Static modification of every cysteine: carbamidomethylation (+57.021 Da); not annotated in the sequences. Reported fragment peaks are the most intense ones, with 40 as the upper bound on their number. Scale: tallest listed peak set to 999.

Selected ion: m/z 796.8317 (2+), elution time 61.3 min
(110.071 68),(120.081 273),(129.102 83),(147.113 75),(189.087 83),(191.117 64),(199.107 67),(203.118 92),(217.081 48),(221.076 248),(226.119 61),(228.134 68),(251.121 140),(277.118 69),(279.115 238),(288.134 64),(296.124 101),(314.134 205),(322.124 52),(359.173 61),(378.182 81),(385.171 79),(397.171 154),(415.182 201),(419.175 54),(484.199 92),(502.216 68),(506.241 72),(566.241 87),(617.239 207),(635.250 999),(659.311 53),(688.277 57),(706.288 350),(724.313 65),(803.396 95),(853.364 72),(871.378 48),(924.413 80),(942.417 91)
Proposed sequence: FMVQSM[+15.9949]FAPTDTSD (very high, 99%)
Mods: oxidation on M6 | Elemental formula: C68H101N15O25S2 | Backbone bonds with an ion: 8 of 13 | From protein: Vesicle-associated membrane protein-associated protein B/C (VAPB, O95292) | Residues: 88-101 | Species: Homo sapiens | Order taken from the database: F1-M2, S5-M6, P9-D11, S13-D14
What each peak is: y6 = 635.25, y7 = 706.29, imm(F) = 120.08, y2 = 221.08, b2 = 279.12, y6-H2O = 617.24, internal-PTD = 314.13, internal-PTDT = 415.18, a2 = 251.12, internal-PTD-H2O = 296.12, internal-TS = 189.09, b3 = 378.18, internal-APTD = 385.17, y8 = 853.36, b4 = 506.24, internal-VQ = 228.13, internal-PTDTS = 502.22, internal-PT = 199.11, internal-MVQ = 359.17, y7-H2O = 688.28, y3 = 322.12, internal-TD = 217.08

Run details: Sampled organism(s): Homo sapiens. MS/MS fragmentation: HCD.